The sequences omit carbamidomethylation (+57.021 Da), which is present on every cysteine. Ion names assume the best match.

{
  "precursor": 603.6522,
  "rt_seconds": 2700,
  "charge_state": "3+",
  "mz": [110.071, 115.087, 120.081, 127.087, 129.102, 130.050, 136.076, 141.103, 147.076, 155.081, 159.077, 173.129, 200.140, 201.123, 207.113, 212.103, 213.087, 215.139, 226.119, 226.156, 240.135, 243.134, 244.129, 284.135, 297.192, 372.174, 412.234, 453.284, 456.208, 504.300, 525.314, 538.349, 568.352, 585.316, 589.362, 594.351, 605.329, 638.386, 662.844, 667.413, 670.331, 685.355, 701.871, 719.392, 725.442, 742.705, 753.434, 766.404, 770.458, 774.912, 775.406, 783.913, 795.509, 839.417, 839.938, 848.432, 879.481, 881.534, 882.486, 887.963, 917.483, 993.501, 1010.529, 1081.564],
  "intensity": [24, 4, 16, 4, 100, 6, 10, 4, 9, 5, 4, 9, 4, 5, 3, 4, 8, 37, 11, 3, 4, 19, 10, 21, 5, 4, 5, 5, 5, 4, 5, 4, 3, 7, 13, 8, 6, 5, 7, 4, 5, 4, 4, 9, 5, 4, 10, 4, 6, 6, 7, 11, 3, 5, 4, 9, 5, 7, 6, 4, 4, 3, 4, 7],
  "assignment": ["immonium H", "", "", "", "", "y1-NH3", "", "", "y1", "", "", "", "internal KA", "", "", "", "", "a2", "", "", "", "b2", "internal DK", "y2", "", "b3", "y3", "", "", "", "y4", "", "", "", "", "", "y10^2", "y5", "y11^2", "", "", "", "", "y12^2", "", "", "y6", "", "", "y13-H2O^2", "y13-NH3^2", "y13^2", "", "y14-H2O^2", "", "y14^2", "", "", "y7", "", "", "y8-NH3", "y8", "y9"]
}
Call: LEELDKAQEDILKHQ - 99%
Elemental formula: C78H129N21O28
Calculated mass: 1807.9316 Da
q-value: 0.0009
Protein: Band 4.1-like protein 2 (EPB41L2, O43491)
Observed mass: 1807.935 Da
Stretches of unproven order: none

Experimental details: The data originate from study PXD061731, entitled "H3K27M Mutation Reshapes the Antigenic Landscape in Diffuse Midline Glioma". Sample source (organism): Homo sapiens. Experimental condition: strain: BT245; material: cells; genotype: H3K27M knockout (mutant H3F3A allele disrupted); health: diffuse midline glioma, H3K27-altered; treatment: untreated; medium: tumour stem medium; extract: HLA class I immunoprecipitation (W6/32). Which protease was used? None; the peptides were measured undigested. Mass spectrometer Orbitrap Exploris 480, fragmentation HCD.